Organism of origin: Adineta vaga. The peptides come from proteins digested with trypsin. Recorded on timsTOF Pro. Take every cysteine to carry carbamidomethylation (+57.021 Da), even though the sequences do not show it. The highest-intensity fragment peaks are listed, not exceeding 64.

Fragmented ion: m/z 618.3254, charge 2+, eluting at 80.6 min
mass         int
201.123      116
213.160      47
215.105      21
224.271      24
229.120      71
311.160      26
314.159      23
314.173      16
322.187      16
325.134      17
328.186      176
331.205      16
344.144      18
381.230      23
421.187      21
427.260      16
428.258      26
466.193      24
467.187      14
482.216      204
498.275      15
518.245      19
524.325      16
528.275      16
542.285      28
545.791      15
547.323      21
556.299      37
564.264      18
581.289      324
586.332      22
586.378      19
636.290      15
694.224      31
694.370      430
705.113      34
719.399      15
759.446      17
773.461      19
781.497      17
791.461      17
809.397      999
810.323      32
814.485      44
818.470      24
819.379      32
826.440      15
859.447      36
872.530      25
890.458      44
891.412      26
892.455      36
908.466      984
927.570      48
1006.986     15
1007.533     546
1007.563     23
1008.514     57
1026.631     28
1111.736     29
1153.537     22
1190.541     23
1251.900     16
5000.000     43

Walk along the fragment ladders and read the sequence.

Precursor m/z 618.3254, charge 2+, neutral mass 1234.636 Da.

Take water plus a proton (19.018) as the start and read the y series from the C-terminus:
y2 322.187: +303.169 = a mass that would fit F + R
y3 482.216: +160.029 = C(+57.02)
y4 581.289: +99.073 = V
y5 694.370: +113.081 = L/I
y6 809.397: +115.027 = D
y7 908.466: +99.069 = V
y8 1007.533: +99.067 = V
MH+ exceeds the last y ion by 228.11, corresponding to a mass that would fit D + L/I, or E + V, or M + P

b-ion ladder, read starting at the N-terminus, from a single proton (1.007):
b2 229.120: +228.113 = a mass that would fit D + L/I, or E + V, or M + P
b3 328.186: +99.066 = V
b5 542.285: +214.099 = a mass that would fit D + V

Putting the steps together: <gap 228.113>VVDLVC<gap 303.169>. This is not a full sequence. L = Leu or Ile.

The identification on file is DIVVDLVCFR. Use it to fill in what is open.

Gap 228.113 -> DI (228.111)
Gap 303.169 -> FR (303.170)
Calculated mass 1234.638 Da; observed 1234.636 Da.

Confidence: 99%
Peaks accounted for:
201.123,a2
213.160,internal IV
215.105,internal VD
229.120,b2
314.173,internal VVD
322.187,y2
328.186,b3
482.216,y3
542.285,b5
564.264,y4-NH3
581.289,y4
694.370,y5
809.397,y6
890.458,y7-H2O
908.466,y7
1007.533,y8